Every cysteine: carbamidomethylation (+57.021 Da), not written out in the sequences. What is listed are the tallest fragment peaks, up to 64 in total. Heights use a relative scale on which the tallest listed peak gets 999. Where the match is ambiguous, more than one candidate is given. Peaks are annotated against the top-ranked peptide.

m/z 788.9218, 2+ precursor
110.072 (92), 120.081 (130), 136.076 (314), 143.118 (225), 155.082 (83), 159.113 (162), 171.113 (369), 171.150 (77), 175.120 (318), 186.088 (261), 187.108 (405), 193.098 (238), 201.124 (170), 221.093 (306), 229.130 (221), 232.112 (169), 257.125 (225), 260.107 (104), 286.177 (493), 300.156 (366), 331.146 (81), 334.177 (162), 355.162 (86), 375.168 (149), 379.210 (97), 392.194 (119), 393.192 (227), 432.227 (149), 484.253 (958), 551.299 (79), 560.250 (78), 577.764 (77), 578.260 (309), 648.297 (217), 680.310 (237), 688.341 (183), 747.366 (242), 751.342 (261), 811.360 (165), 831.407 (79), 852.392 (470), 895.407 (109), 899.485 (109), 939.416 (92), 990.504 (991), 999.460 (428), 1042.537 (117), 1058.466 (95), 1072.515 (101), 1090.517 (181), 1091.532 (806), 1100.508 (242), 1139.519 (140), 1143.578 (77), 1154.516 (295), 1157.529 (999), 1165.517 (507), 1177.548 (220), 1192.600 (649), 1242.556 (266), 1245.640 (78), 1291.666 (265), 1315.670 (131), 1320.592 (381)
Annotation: y8 (990.504), y10 (1192.600), b3 (286.177), b2 (187.108), internal TTP (300.156), y1 (175.120), immonium Y (136.076), y11 (1291.666), a2 (159.113), y4 (551.299)
What it could be:
1. SVVVTTPNVEYNVR (confidence 99%)
PTMs: none; Monoisotopic mass: 1575.8257 Da; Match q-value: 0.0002; Source protein: Small RNA 2'-O-methyltransferase (SRIMR7_09145, A0ABY3YXG5)

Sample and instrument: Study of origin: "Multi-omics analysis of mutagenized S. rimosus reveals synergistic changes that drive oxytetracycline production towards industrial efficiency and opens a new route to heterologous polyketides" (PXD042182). Taxon: Streptomyces rimosus subsp. rimosus. Sample conditions: material: cells. The digest was prepared with trypsin. Which instrument? Q Exactive HF. Multiply charged fragments may be listed at their singly charged m/z, since the data were charge-deconvoluted.